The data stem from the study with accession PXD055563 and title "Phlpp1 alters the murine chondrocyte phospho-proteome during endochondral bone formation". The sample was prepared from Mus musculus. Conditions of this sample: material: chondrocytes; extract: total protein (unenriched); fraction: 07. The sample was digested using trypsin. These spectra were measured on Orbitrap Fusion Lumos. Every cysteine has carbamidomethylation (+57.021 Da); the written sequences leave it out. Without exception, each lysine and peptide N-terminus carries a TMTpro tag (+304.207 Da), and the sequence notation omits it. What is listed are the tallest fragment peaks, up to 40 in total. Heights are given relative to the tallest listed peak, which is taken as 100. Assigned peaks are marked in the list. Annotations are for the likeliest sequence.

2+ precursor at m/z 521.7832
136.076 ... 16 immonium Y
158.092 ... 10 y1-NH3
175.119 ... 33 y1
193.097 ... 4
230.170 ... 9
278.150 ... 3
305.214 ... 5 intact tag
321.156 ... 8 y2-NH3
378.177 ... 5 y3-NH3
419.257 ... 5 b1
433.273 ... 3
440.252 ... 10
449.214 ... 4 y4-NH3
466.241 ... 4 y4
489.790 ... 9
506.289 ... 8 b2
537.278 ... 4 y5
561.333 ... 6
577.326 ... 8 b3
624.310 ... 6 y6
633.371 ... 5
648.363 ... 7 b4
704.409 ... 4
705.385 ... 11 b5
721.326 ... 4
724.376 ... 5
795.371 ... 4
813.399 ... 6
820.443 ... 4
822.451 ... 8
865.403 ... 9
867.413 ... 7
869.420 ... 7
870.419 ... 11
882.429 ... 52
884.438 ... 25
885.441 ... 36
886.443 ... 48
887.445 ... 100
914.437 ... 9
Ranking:
- NSAAGYR (high)
PTMs: only the fixed ones
Share of listed intensity explained: 25%
Bond coverage: 6 of 6
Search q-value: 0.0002
From protein: Leucyl-cystinyl aminopeptidase (Lnpep, Q8C129)
Species: Mus musculus
Neutral mass: 1041.552 Da
Order not shown by the fragments: none